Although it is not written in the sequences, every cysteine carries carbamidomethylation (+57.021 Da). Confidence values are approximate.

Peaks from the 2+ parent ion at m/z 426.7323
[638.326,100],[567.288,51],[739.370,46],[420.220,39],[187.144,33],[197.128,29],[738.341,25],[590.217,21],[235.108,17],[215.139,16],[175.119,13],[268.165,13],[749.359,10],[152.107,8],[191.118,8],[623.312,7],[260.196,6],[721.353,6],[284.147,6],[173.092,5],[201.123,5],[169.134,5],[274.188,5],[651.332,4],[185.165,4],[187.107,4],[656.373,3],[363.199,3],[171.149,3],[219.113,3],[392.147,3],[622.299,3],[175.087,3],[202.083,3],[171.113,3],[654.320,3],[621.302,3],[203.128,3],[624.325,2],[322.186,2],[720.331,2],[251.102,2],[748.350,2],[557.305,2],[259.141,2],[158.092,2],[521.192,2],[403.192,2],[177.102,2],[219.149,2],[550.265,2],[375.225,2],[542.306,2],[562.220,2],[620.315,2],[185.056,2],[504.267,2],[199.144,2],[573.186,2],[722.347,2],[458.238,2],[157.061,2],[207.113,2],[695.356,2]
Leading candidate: LTAFGSTR
Match probability: 0.99
Elemental formula: C37H61N11O12; Calculated mass: 851.4501 Da; Mass error: -0.1 ppm; Intensity explained: 66%; Bond coverage: 6 of 7; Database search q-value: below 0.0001; Source protein: (R)-citramalate synthase (cimA, O66682); Protein positions: 71-78; Precursor neutral mass: 851.450 Da
Ion assignments:
[638.326,100] (y6),[567.288,51] (y5),[739.370,46] (y7),[420.220,39] (y4),[187.144,33] (a2),[197.128,29] (b2-H2O),[738.341,25] (unassigned),[590.217,21] (unassigned),[235.108,17] (unassigned),[215.139,16] (b2),[175.119,13] (y1),[268.165,13] (b3-H2O),[749.359,10] (unassigned),[152.107,8] (unassigned),[191.118,8] (internal AF-CO),[623.312,7] (unassigned),[260.196,6] (unassigned),[721.353,6] (unassigned),[284.147,6] (y5++),[173.092,5] (internal TA),[201.123,5] (unassigned),[169.134,5] (unassigned),[274.188,5] (unassigned),[651.332,4] (unassigned),[185.165,4] (unassigned),[187.107,4] (unassigned),[656.373,3] (unassigned),[363.199,3] (y3),[171.149,3] (unassigned),[219.113,3] (internal AF),[392.147,3] (unassigned),[622.299,3] (unassigned),[175.087,3] (unassigned),[202.083,3] (unassigned),[171.113,3] (unassigned),[654.320,3] (unassigned),[621.302,3] (y6-NH3),[203.128,3] (unassigned),[624.325,2] (unassigned),[322.186,2] (unassigned),[720.331,2] (unassigned),[251.102,2] (unassigned),[748.350,2] (unassigned),[557.305,2] (unassigned),[259.141,2] (y2-NH3),[158.092,2] (y1-NH3),[521.192,2] (unassigned),[403.192,2] (y4-NH3),[177.102,2] (unassigned),[219.149,2] (unassigned),[550.265,2] (y5-NH3),[375.225,2] (unassigned),[542.306,2] (unassigned),[562.220,2] (unassigned),[620.315,2] (y6-H2O),[185.056,2] (unassigned),[504.267,2] (unassigned),[199.144,2] (unassigned),[573.186,2] (unassigned),[722.347,2] (y7-NH3),[458.238,2] (unassigned),[157.061,2] (unassigned),[207.113,2] (unassigned),[695.356,2] (unassigned)

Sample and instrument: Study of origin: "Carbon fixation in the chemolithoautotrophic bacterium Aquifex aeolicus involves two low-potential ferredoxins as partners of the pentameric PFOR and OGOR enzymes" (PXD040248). The biological source of the sample is Aquifex aeolicus. The digesting enzyme was trypsin. MS2 spectra: HCD, acquired on Q Exactive.